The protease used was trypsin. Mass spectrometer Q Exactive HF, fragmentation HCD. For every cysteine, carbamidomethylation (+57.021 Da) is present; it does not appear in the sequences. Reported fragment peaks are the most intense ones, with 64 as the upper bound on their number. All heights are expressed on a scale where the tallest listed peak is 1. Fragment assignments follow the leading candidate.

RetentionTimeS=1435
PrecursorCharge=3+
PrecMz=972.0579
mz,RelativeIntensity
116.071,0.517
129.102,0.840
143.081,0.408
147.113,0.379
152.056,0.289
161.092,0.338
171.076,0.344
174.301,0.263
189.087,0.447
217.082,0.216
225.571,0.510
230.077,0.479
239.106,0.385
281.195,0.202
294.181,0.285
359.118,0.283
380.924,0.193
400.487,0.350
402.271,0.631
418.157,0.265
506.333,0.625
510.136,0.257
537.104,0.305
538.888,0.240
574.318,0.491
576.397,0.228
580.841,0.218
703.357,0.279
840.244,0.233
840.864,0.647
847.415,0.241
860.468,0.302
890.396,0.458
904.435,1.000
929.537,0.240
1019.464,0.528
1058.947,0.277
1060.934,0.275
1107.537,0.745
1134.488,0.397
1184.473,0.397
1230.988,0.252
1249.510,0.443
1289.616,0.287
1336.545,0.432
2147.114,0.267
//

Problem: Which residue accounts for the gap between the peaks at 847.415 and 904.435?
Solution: A gap of 57.020 fits glycine (G), residue mass 57.021.

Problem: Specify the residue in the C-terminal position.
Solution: K, lysine.

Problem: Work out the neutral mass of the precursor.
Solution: The neutral mass is 2913.152 Da, from (m/z − 1.00728) × 3.

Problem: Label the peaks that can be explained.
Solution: y10 = 904.435, y1-H2O = 129.102, y17^2+ = 840.864, y4 = 402.271, y11 = 1019.464, y6 = 574.318, int ND = 230.077, y18^2+ = 890.396, b2 = 189.087, y13 = 1249.510, y14 = 1336.545, int AA = 143.081, y23^2+ = 1184.473, y12 = 1134.488, y1 = 147.113, b2-H2O = 171.076, a2 = 161.092, int NDE = 359.118, y7 = 703.357, y21-H2O^2+ = 1060.934, b4 = 418.157, y9 = 847.415, int SE = 217.082

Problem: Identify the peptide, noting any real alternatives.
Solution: STNDENDEDDVKSESDDDGGSEGDAAIK (prob. 0.99)

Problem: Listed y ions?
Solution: y1, y4, y6, y7, y9, y10, y11, y12, y13, y14, y17, y18 and y23.

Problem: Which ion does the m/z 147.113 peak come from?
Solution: Ion: y1. m/z: 147.113. Corresponds to the last residue (K), charge 1+.

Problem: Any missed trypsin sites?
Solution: The enzyme failed to cut after K12, giving a count of 1.

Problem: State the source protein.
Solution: VTT domain-containing protein (AN1_LOCUS2426, A0A654EHA0, Arabidopsis thaliana), residues 80 to 107 (other genes whose proteins hold it: 2).